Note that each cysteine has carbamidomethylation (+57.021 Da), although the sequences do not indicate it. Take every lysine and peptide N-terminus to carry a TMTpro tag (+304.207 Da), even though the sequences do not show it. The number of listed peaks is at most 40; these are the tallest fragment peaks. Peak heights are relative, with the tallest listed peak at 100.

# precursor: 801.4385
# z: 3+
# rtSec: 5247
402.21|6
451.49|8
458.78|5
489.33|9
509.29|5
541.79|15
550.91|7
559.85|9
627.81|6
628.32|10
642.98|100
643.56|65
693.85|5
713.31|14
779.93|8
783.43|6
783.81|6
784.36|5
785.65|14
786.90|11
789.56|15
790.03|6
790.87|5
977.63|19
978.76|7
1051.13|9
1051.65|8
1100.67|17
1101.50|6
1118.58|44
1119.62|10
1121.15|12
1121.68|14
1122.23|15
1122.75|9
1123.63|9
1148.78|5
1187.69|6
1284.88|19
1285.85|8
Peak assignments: {"b4(2+)": 402.21, "b5(2+)": 458.78, "y9(2+)": 489.33, "b6(2+)": 509.29, "b7(2+)": 559.85, "y12(2+)": 642.98, "y13(2+)": 693.85, "b10(2+)": 713.31, "y7": 783.43, "y9": 977.63, "y9 isotope": 978.76, "b7-18": 1100.67, "b7": 1118.58, "b7 isotope": 1119.62, "y12": 1284.88, "y12 isotope": 1285.85}
Rank 1: N(+0.98)HMDITTPPLPPVAPEVLR
Estimated probability: 80%
Precursor neutral mass: 2401.294 Da

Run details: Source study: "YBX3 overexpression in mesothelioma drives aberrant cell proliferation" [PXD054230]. The sample is from Homo sapiens. Recorded for this sample: material: cultured cells; extract: OOPS interface (RNA-bound proteins); mixed conditions: mesothelioma patient-derived cell lines 7T, 8T, 13T and healthy primary control cells. The protease used was trypsin. Spectra were recorded on Orbitrap Fusion Lumos using CID fragmentation. Fragments were measured at unit resolution, so match them within 0.5 m/z.